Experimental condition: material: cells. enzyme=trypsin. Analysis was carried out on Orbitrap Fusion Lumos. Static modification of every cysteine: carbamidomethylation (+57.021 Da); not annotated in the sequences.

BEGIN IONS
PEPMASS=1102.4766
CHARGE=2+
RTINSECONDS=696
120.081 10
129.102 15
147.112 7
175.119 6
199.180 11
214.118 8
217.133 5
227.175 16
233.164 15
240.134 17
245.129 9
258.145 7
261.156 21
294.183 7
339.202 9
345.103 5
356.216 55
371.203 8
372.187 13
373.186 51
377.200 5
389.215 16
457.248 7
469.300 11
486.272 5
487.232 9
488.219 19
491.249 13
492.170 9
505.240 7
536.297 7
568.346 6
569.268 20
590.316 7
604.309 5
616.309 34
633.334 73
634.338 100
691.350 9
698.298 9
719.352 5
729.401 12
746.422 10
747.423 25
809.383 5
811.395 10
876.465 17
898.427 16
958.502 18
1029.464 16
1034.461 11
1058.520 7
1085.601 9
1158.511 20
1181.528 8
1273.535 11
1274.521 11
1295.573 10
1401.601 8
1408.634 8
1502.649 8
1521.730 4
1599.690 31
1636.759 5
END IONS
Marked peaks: 175.119 [y1]; 569.268 [y5]; 811.395 [y7]; 898.427 [y8]; 1029.464 [y9]; 1158.511 [y10]; 1273.535 [y11]; 1401.601 [y12]; 1502.649 [y13]; 1599.690 [y14]; 261.156 [b2]; 233.164 [a2]; 345.103 [int DND]; 492.170 [int FDND]; 120.081 [immonium F]
ID: IFDNDPTQDEMSLEGSSYR (prob. 99%)
Modifications: none | Formula: C92H138N24O37S | Matched intensity: 22% | Bond coverage: 11 of 18 | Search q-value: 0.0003 | Stretches of unproven order: I1-F2, D3-D5, L13-E14, G15-Y18